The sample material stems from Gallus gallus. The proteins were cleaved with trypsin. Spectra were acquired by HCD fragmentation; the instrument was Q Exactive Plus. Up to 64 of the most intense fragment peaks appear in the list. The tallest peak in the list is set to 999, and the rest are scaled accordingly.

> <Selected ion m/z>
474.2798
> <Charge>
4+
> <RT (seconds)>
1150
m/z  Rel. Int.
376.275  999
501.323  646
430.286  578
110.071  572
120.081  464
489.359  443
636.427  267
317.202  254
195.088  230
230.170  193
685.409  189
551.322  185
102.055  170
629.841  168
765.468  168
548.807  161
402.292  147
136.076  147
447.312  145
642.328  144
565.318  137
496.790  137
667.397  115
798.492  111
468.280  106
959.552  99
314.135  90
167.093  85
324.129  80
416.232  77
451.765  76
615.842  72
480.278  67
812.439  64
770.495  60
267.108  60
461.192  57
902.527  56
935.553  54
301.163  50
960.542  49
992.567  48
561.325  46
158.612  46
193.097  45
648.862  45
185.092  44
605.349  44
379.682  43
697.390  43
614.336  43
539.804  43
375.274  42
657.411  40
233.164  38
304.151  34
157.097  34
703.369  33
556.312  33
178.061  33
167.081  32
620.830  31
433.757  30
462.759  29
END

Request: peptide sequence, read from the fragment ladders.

The precursor appears at m/z 474.2798 with charge 4+; its neutral mass is 1893.090 Da.

y fragments, read from the C-terminus, starting with one water and one proton (19.018):
y1 376.275: +357.257 = K(+229.16)
y2 489.359: +113.084 = L/I
y3 636.427: +147.068 = F
y4 765.468: +129.041 = E
y5 902.527: +137.059 = H
y6 959.552: +57.025 = G
From the final y ion to the whole peptide (MH+): 934.55 = a gap, left open

The b-ion series, read from the N-terminus, with a start of 1.007 (one proton):
b1 317.202: +316.195 = S with the terminal +229.16
b2 430.286: +113.084 = L/I
b3 501.323: +71.037 = A
b5 685.409: +184.086 = a gap that fits P + S (order open)
b6 798.492: +113.083 = L/I
b7 935.553: +137.061 = H
b8 992.567: +57.014 = G

Reading, N- to C-terminus: [TMT6plex]-SLA[gap 184.086]LHGHEFLK[TMT6plex] (unresolved stretches are given as masses). Each L may be isoleucine.

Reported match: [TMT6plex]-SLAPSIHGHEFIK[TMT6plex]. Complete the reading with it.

- PS: calculated 184.085, observed 184.086
Its calculated mass is 1893.088 Da, and the precursor gives 1893.090.

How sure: 99%
Explained peaks: 102.055 (imm(E)), 110.071 (imm(H)), 120.081 (imm(F)), 157.097 (internal PS-CO), 167.081 (internal PS-H2O), 167.093 (internal HG-CO), 185.092 (internal PS), 195.088 (internal HG), 230.170 (intact tag), 267.108 (internal HE), 317.202 (b(1)), 324.129 (internal GHE), 376.275 (y(1)), 402.292 (a(2)), 430.286 (b(2)), 451.765 (y(5)²⁺), 461.192 (internal HGHE), 468.280 (b(7)²⁺), 480.278 (y(6)²⁺), 489.359 (y(2)), 496.790 (b(8)²⁺), 501.323 (b(3)), 539.804 (y(7)-H2O²⁺), 548.807 (y(7)²⁺), 556.312 (b(9)-H2O²⁺), 565.318 (b(9)²⁺), 605.349 (y(8)²⁺), 620.830 (b(10)-H2O²⁺), 629.841 (b(10)²⁺), 636.427 (y(3)), 648.862 (y(9)²⁺), 657.411 (a(5)), 667.397 (b(5)-H2O), 685.409 (b(5)), 697.390 (y(10)²⁺), 703.369 (b(11)²⁺), 765.468 (y(4)), 770.495 (a(6)), 798.492 (b(6)), 902.527 (y(5)), 935.553 (b(7)), 959.552 (y(6)), 992.567 (b(8))